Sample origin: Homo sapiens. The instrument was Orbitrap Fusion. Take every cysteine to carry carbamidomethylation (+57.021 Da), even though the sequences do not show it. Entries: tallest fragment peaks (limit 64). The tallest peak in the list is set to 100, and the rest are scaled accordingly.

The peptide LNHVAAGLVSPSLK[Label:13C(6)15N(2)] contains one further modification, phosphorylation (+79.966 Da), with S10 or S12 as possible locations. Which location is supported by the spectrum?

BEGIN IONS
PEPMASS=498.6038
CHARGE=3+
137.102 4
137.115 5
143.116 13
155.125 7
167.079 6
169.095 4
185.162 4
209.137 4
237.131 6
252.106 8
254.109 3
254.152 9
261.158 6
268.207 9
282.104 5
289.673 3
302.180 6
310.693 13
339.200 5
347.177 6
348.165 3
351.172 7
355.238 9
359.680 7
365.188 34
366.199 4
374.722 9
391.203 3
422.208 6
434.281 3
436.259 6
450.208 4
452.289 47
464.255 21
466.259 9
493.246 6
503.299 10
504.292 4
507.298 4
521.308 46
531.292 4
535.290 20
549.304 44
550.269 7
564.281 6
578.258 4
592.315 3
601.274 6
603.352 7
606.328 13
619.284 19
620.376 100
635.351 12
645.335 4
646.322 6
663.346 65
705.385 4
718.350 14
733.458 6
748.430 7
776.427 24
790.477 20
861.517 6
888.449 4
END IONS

site: S10 | peptide: LNHVAAGLVS[Phospho]PSLK[Label:13C(6)15N(2)]. y(3) at 355.238 and y(4) at 452.289 will fit S10 but will not fit S12.

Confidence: 99%
Annotation: 620.376 = y(6)-H3PO4; 663.346 = b(7); 452.289 = y(4); 521.308 = y(5)-H3PO4; 365.188 = b(3); 776.427 = b(8); 464.255 = b(4); 790.477 = y(8)-H3PO4; 535.290 = b(5); 619.284 = y(5); 718.350 = y(6); 606.328 = b(6); 310.693 = y(6)-H3PO4++; 635.351 = a(7); 355.238 = y(3); 268.207 = y(2); 252.106 = internal-NH; 351.172 = internal-NHV; 359.680 = y(6)++; 155.125 = y(1); 748.430 = a(8); 601.274 = y(5)-H2O; 646.322 = b(7)-NH3; 861.517 = y(9)-H3PO4; 237.131 = internal-HV; 733.458 = y(7)-H3PO4; 422.208 = internal-NHVA; 347.177 = b(3)-H2O; 436.259 = a(4); 261.158 = y(5)-H3PO4++; 137.115 = y(1)-H2O; 209.137 = internal-HV-CO; 888.449 = y(8); 507.298 = a(5); 645.335 = b(7)-H2O; 434.281 = y(4)-H2O; 348.165 = b(3)-NH3